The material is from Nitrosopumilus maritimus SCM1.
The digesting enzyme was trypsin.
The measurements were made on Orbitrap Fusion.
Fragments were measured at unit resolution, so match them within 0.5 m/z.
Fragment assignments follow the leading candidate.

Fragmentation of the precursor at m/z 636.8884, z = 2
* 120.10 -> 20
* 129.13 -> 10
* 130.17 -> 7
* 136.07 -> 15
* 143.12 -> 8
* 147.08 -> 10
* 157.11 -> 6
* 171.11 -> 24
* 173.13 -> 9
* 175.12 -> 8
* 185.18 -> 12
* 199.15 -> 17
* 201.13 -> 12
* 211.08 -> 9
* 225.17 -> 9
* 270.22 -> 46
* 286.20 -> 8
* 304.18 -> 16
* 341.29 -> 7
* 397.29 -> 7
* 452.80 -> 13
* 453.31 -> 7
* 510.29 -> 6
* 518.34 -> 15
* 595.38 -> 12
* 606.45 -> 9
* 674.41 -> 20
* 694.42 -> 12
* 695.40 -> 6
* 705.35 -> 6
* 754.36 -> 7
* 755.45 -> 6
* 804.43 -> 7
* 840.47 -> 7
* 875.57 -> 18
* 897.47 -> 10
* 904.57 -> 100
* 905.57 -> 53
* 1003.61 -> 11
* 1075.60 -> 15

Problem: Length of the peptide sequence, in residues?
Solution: A total of 12 residues.

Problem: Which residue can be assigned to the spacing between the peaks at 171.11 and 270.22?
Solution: The observed gap, 99.11, agrees with the residue mass of valine (V), 99.07.

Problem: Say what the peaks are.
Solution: {"y1": 175.12, "y5": 595.38, "y6": 694.42, "y8": 904.57, "y8²⁺": 452.80, "y9": 1003.61, "b2": 171.11, "b3": 270.22, "y1-H2O": 157.11, "a2": 143.12, "a4": 341.29, "immonium Y": 136.07, "y6 M+1": 695.40, "y8 M+1": 905.57}

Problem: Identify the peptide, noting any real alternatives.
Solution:
- GLVVPLVSIYGR | 99%

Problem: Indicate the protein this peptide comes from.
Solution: ORC1-type DNA replication protein (Nmar_1683, A9A2Q2), residues 59 to 70.

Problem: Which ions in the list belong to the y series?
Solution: y1, y5, y6, y8 and y9.

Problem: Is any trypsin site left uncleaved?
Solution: None were missed.

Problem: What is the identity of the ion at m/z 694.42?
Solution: m/z 694.42 is labelled y6, which refers to the last 6 residues (VSIYGR), charge 1+.